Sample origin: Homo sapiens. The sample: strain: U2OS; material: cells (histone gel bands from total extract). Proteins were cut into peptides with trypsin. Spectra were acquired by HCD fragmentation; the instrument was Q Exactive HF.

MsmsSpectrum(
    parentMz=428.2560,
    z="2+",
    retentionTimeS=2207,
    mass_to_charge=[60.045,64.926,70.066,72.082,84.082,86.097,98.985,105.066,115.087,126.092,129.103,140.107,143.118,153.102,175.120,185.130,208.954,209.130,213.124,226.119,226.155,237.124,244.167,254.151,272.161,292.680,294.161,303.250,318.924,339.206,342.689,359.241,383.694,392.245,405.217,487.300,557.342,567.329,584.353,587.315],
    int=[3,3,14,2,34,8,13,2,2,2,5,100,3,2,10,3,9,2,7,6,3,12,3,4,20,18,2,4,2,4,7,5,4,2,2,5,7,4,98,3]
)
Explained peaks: 175.12 is y1, 359.24 is y3, 487.30 is y4, 584.35 is y5, 292.68 is y5^2, 272.16 is b2, 567.33 is y5-NH3, 254.15 is b2-H2O, 60.05 is a1, 244.17 is a2, 185.13 is int LA, 226.12 is int PQ, 339.21 is int PQL, 70.07 is P immonium, 86.10 is L/I immonium
Possible identities: {"SK[+56.0262]PQLAR": "probable"}
PTMs: propionylation on K2 | Formula: C37H66N12O11 | Error: +0.1 ppm | Cleavages seen: 4 of 6 | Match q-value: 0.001